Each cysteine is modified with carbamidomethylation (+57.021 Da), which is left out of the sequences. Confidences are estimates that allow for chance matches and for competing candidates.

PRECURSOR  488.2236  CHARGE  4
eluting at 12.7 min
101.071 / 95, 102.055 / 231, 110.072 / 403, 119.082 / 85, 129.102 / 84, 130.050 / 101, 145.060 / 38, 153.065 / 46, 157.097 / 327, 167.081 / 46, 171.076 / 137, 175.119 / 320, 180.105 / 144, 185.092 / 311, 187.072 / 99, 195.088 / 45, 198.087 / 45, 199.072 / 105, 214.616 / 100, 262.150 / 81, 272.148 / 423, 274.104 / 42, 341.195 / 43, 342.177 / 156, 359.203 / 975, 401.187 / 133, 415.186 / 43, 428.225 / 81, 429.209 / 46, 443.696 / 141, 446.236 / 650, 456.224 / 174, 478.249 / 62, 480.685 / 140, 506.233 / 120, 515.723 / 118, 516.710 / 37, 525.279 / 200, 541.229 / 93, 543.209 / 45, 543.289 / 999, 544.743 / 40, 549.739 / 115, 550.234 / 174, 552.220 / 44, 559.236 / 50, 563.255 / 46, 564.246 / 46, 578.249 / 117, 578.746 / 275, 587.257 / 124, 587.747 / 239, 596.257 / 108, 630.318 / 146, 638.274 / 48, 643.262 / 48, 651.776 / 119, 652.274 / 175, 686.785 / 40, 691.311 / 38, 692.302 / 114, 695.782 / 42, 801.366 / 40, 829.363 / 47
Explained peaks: 543.29 -> y5 | 359.20 -> y3 | 446.24 -> y4 | 272.15 -> y5^2 | 110.07 -> immonium H | 157.10 -> int. SP-CO | 175.12 -> y1 | 185.09 -> int. SP | 587.75 -> b13-NH3^2 | 525.28 -> y5-H2O | 652.27 -> b14-NH3^2 | 342.18 -> y3-NH3 | 630.32 -> y6 | 180.11 -> y3^2 | 443.70 -> b9-NH3^2 | 587.26 -> b13-H2O^2 | 506.23 -> b5-NH3 | 651.78 -> b14-H2O^2 | 515.72 -> b11-NH3^2 | 692.30 -> b7-NH3 | 596.26 -> b13^2 | 199.07 -> b2-NH3 | 214.62 -> y4-H2O^2 | 187.07 -> int. GQ[Deamidated] | 101.07 -> a1 | 428.23 -> y4-H2O | 262.15 -> y2 | 559.24 -> b12-NH3^2 | 829.36 -> b8-NH3 | 167.08 -> int. SP-H2O | 429.21 -> y4-NH3 | 563.26 -> b6-NH3 | 195.09 -> int. GH | 198.09 -> b2-H2O | 341.20 -> y3-H2O | 415.19 -> b8-NH3^2 | 274.10 -> int. SGQ[Deamidated] | 695.78 -> b15-NH3^2 | 691.31 -> b7-H2O | 145.06 -> int. GS
Call: QSLGHGQ[Deamidated]HGSGSGQ[Deamidated]SPSPSR (moderate, 70%) / another sequence or form (very low, 30%)
Neutral mass: 1948.865 Da

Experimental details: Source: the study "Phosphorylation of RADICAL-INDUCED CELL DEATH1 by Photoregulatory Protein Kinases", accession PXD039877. The sample was taken from Arabidopsis thaliana. Conditions of this sample: extract: TiO2 phosphopeptide enrichment. For digestion, trypsin was used. Recorded with HCD fragmentation (instrument: Q Exactive HF).